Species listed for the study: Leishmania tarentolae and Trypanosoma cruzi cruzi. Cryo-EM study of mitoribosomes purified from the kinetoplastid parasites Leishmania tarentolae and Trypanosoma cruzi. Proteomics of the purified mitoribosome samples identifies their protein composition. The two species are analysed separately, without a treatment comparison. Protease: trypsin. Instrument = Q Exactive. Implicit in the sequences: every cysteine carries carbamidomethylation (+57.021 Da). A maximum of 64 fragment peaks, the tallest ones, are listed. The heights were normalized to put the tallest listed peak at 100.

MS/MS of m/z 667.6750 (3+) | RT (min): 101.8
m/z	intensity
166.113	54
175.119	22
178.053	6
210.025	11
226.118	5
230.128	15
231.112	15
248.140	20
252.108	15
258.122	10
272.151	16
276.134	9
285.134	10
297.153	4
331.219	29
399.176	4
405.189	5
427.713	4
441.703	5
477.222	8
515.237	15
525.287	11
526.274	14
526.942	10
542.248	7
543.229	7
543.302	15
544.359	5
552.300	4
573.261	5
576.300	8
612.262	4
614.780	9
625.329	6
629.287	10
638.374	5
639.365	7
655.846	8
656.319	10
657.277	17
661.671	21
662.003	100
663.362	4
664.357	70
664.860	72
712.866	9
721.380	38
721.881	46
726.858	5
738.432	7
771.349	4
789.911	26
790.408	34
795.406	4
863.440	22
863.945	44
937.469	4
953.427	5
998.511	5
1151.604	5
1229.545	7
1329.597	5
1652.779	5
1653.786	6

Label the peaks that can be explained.
mz,ion
175.119,y(1) +R
331.219,y(2) +R
166.113,y(2)++
543.302,y(4) +PD
272.151,y(4)++
664.357,y(11)++
721.380,y(12)++ +N
789.911,y(13)++ +H
526.942,y(13)+++
863.440,y(14)++ +F
276.134,b(2) +QF
771.349,b(6)
525.287,y(4)-H2O
526.274,y(4)-NH3
638.374,y(5)-H2O
738.432,y(6)-NH3
655.846,y(11)-NH3++
712.866,y(12)-NH3++
258.122,b(2)-H2O
405.189,b(3)-H2O
542.248,b(4)-H2O
543.229,b(4)-NH3
657.277,b(5)-NH3
441.703,b(7)-NH3++
953.427,b(8)-NH3
1229.545,b(10)-NH3
614.780,b(10)-H2O++
1652.779,b(14)-H2O
248.140,a(2)
661.671,parent-H2O+++
662.003,parent-NH3+++
226.118,int PQ
252.108,int HN
285.134,int FH
297.153,int PQA
399.176,int FHN
477.222,int HNPQ
573.261,int PQAFE
664.860,y(11)++ M+1
721.881,y(12)++ M+1
790.408,y(13)++ M+1
863.945,y(14)++ M+1
1653.786,b(14)-H2O M+1

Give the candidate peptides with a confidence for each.
QFFHNPQAFEVIPDRR
Confidence in the match: high, 99%
Could also be: none found